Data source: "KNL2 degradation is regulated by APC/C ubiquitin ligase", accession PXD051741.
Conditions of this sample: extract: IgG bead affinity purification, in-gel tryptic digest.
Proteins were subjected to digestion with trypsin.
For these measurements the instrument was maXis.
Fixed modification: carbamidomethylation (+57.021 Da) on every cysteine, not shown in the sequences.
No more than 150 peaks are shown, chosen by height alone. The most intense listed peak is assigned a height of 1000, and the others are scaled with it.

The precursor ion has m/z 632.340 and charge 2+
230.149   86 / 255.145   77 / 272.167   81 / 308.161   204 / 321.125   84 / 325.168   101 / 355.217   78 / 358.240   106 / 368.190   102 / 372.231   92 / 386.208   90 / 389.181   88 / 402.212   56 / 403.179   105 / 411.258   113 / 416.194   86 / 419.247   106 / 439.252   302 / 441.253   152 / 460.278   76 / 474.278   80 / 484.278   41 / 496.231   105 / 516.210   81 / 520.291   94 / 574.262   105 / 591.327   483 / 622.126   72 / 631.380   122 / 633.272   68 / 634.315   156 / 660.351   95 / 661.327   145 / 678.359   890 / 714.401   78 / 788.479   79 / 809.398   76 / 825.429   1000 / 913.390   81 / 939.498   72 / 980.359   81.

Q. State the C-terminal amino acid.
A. R, arginine.

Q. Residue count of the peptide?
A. Residue count: 11.

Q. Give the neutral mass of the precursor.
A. From (m/z − 1.00728) × 2 we get 1262.665 Da.

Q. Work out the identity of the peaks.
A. 255.145 y2-NH3, 308.161 b3-H2O, 402.212 y3-NH3, 419.247 y3, 439.252 b4, 520.291 y4, 591.327 y5, 660.351 y6-H2O, 661.327 y6-NH3, 678.359 y6, 825.429 y7

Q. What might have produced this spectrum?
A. (pyro)-QTLLFSATFPR
Match confidence: 0.99

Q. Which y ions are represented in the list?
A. y3, y4, y5, y6 and y7.

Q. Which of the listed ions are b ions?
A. b4.

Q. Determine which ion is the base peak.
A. m/z 825.429 is y7: the last 7 residues (FSATFPR), charge 1+.

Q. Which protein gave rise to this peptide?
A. DEAD-box ATP-dependent RNA helicase 37 (RH37, Q84W89), residues 348 to 358; the same sequence is also encoded elsewhere (other genes: 2).